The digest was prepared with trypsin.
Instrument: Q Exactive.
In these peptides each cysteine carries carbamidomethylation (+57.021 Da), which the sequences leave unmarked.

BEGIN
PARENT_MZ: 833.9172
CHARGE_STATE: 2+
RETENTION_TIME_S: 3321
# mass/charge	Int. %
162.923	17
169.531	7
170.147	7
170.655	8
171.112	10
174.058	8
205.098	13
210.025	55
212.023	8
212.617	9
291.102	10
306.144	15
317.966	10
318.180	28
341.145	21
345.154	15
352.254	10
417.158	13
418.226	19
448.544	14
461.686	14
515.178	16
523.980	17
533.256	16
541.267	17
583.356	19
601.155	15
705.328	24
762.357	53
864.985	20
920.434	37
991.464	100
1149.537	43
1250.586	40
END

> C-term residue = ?
Lysine, i.e. K.

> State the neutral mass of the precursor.
1665.820 Da, obtained as 2 × (m/z − 1.00728).

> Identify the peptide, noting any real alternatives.
FGIVTSAASAGATDAEAK - confident, 99%

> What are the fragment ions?
171.112 int GI, 205.098 b2, 318.180 b3, 417.158 int TDAE, 418.226 y4, 533.256 y5, 705.328 y7, 762.357 y8, 920.434 y10, 991.464 y11, 1149.537 y13, 1250.586 y14